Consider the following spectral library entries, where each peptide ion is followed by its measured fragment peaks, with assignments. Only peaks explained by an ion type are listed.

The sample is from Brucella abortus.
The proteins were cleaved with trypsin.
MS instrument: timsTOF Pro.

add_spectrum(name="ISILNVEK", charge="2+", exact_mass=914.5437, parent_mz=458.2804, msms=[(276.153, 29, "y2"), (296.201, 41, "b3-H2O"), (327.202, 28, "internal-LNV"), (341.222, 50, "internal-ILN"), (343.161, 32, "internal-NVE"), (375.225, 56, "y3"), (428.253, 112, "internal-SILN"), (489.269, 280, "y4"), (602.355, 416, "y5"), (715.434, 309, "y6"), (785.444, 54, "y7-NH3"), (802.466, 999, "y7")])
Probability: 0.99

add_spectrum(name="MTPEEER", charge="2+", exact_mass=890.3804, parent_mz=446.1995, msms=[(304.166, 84, "y2"), (433.205, 265, "y3"), (562.244, 117, "y4"), (659.301, 999, "y5")])
Probability: 0.98